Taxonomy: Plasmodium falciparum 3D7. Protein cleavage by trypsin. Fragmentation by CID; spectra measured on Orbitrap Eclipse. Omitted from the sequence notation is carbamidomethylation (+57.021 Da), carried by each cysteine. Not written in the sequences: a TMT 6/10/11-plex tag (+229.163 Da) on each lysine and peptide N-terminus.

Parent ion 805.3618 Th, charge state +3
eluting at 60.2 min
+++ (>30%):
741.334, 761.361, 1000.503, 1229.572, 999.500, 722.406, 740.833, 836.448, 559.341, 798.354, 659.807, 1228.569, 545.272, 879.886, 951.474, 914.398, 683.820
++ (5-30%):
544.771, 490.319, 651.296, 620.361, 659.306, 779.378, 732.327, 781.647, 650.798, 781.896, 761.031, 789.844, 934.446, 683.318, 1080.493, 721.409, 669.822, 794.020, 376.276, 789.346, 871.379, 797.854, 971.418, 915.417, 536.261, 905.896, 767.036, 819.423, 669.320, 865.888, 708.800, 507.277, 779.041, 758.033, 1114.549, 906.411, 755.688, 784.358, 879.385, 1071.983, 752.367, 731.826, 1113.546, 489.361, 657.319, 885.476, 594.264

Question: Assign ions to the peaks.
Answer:
376.28,y(1) +K
490.32,y(2) +N
657.32,y(3) +S(+79.97)
507.28,b(2) +NY
620.36,b(3) +I
721.41,b(4) +T
999.50,b(6) +YD
1113.55,b(7) +N
1228.57,b(8) +D
683.32,b(9)(2+) +H
740.83,b(10)(2+) +D
797.85,b(11)(2+) +N
879.39,b(12)(2+) +Y
559.34,y(3)-H3PO4
722.41,y(4)-H3PO4
836.45,y(5)-H3PO4
951.47,y(6)-H3PO4
544.77,y(7)-H3PO4(2+)
659.31,y(9)-H3PO4(2+)
798.35,y(11)-H3PO4(2+)
731.83,b(10)-H2O(2+)
789.35,b(11)-NH3(2+)
545.27,y(7)-H3PO4(2+)+i
789.84,b(11)-NH3(2+)+i
1000.50,b(6)+i
1114.55,b(7)+i

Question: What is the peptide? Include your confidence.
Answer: NYITYDNDHDNYS(+79.97)NK
Confidence: near certain